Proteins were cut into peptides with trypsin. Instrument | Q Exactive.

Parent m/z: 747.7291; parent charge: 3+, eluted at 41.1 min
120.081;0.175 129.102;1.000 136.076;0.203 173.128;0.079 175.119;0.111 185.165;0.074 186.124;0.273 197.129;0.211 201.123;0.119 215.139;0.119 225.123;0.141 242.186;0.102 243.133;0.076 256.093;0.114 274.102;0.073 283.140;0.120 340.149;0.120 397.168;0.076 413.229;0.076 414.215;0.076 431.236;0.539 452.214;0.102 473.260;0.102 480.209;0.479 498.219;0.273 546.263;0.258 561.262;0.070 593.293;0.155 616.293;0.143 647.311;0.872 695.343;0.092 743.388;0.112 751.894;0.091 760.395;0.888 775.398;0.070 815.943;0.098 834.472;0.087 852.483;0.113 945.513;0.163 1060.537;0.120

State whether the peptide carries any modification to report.
Yes: cyclisation to pyroglutamate on the N-terminus.

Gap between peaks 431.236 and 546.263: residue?
The gap equals 115.027 and corresponds to aspartate (D), which has a residue mass of 115.027.

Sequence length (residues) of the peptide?
It contains 21 residues.

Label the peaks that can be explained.
y1	175.119
y4	431.236
y5	546.263
y6	647.311
y7	760.395
y9	945.513
y9^2	473.260
y10	1060.537
y14^2	751.894
y15^2	815.943
b2	225.123
b3	340.149
b4	397.168
b5	498.219
b8	852.483
y4-H2O	413.229
b5-H2O	480.209
b6-H2O	593.293
b8-H2O	834.472
a2	197.129
LS-CO internal	173.128
GK internal	186.124
LS internal	201.123
TL internal	215.139
LK internal	242.186
LE internal	243.133
DGT-H2O internal	256.093
DGT internal	274.102

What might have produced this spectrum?
[Gln->pyro-Glu]-QLDGTLKLSLEDGKLTDQAGR - near certain

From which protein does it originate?
Covalently-linked cell wall protein (AA0117_g7636, A0A177E072, Alternaria alternata), residues 53 to 73.